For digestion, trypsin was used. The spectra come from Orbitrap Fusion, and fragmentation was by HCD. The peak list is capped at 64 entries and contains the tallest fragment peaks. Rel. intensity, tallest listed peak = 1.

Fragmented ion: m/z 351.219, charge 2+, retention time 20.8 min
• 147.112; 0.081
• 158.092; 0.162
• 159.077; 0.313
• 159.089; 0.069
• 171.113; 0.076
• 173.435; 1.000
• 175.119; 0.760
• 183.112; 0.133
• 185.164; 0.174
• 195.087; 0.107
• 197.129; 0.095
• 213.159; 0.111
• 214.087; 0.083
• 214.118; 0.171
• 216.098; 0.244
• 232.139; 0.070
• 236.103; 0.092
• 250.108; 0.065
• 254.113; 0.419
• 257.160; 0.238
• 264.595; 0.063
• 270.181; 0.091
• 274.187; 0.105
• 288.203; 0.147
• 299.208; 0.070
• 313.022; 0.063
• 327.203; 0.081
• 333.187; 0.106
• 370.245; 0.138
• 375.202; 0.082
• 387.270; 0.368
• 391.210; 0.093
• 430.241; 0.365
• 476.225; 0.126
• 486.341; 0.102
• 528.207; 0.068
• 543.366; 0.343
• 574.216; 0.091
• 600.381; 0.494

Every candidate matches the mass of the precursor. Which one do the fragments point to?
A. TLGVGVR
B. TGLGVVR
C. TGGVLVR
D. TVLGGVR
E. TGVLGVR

C
Tally of matched b and y ions: 3 for A, 5 for B, 8 for C, 3 for D and 5 for E.

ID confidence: secure
Ions assigned:
ion	m/z
y1+	175.119
y2+	274.187
y3+	387.270
y4+	486.341
y5+	543.366
y6+	600.381
b2+	159.077
b3+	216.098
y1-NH3+	158.092
y2-NH3+	257.160
y3-NH3+	370.245
internal-VL-CO	185.164
internal-VL	213.159
internal-GGV	214.118
internal-GVL	270.181
internal-GGVL	327.203